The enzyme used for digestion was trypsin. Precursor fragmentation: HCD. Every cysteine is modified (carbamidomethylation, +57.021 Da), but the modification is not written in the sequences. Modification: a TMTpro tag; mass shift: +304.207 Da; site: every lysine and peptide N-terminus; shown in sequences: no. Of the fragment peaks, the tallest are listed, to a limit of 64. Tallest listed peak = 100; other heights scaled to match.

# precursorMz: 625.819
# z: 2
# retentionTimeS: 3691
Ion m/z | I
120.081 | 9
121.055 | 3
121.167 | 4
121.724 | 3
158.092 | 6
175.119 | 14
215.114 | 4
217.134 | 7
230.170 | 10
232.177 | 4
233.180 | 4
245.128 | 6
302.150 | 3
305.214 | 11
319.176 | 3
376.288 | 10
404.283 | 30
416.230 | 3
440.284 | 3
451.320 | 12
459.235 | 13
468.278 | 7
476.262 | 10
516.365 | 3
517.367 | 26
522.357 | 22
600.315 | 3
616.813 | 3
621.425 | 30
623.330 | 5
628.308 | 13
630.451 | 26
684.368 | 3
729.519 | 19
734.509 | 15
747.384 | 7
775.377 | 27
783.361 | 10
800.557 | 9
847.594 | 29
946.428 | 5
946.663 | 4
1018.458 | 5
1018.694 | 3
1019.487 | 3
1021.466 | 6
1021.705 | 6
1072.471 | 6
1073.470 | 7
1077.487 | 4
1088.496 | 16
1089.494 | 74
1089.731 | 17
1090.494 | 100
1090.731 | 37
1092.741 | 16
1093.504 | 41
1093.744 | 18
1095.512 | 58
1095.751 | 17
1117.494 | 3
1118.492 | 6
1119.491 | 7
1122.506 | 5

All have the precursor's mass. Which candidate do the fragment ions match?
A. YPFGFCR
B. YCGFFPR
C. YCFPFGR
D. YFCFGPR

Choose C, YCFPFGR.

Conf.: 98%
Fragment ions: 120.081 (imm(F)) | 158.092 (y_1-NH3) | 175.119 (y_1) | 215.114 (y_2-NH3) | 305.214 (intact tag) | 440.284 (a_1) | 459.235 (y_4-NH3) | 468.278 (b_1) | 476.262 (y_4) | 600.315 (a_2) | 616.813 (precursor-H2O 2+) | 623.330 (y_5) | 628.308 (b_2) | 747.384 (a_3) | 775.377 (b_3) | 783.361 (y_6)